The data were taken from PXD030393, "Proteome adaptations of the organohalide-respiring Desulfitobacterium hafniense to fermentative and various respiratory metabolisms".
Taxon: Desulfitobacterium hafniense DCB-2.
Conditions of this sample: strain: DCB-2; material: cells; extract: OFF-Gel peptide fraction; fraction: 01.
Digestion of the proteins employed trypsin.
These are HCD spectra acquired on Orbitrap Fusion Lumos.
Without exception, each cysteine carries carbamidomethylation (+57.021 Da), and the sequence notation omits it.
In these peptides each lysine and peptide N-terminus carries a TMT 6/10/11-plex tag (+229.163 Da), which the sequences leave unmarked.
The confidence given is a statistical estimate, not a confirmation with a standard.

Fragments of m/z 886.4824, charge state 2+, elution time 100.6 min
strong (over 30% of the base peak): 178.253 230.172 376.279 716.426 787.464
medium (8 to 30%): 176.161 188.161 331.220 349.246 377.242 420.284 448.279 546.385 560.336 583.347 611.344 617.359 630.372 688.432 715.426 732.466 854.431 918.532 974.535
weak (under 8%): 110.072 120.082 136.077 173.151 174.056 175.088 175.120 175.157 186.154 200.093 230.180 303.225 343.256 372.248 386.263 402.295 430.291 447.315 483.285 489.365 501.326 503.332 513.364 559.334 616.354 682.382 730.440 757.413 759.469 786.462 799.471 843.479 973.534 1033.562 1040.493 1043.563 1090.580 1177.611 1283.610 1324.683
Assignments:
* 376.279 = y1
* 489.365 = y2
* 546.385 = y3
* 732.466 = y4
* 918.532 = y6
* 1033.562 = y7
* 1090.580 = y8
* 1324.683 = y10
* 377.242 = b1
* 448.279 = b2
* 611.344 = b3
* 682.382 = b4
* 854.431 = b6
* 1040.493 = b8
* 1283.610 = b10
* 349.246 = a1
* 420.284 = a2
* 583.347 = a3
* 120.082 = imm(F)
* 136.077 = imm(Y)
* 230.172 = intact tag
Candidate: FAYAGN(deam)GEWGLK
Match confidence: 99%
Other candidates: none
Mods: deamidation on N6 | Molecular formula: C78[13C]8H124N16[15N]2O22 | Theoretical neutral mass: 1770.9347 Da | Cleavages seen: 10 of 11 | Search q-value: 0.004 | Protein match: RNAP delta factor (Dhaf_4845, B8FZ88) | Protein positions: 69-80 | Protein's organism: Desulfitobacterium hafniense | Precursor neutral mass: 1770.950 Da